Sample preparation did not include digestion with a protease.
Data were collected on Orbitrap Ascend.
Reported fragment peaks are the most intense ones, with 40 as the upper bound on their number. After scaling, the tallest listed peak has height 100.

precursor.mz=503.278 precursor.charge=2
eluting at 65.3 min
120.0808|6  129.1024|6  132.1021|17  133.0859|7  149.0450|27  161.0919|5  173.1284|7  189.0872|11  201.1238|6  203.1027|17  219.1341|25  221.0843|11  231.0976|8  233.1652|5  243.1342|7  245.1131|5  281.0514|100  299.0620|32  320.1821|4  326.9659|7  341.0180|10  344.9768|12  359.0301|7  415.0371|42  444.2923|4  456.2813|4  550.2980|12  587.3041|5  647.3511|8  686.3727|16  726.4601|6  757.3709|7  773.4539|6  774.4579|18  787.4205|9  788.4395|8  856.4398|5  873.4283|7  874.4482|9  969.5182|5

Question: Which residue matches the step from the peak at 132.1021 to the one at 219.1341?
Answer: They sit 87.0320 apart, and that matches serine (S) (residue mass 87.0320).

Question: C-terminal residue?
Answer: L/I = leucine or isoleucine.

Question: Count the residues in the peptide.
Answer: Residues: 9.

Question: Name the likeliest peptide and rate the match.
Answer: TEKDLVTSL - 99%

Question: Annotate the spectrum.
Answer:
  132.1021 y1
  201.1238 y2-18
  203.1027 a2
  219.1341 y2
  231.0976 b2
  320.1821 y3
  456.2813 KDLV internal
  587.3041 b5
  686.3727 b6
  787.4205 b7
  856.4398 b8-18
  874.4482 b8

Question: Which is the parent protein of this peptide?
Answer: Prolyl 4-hydroxylase subunit alpha-1 (P4HA1, P13674), residues 34 to 42.

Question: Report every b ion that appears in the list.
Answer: b2, b5, b6, b7 and b8.

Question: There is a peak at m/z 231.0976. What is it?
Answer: The peak at m/z 231.0976 is b2: the first 2 residues (TE), charge 1+.

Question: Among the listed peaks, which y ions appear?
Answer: y1, y2 and y3.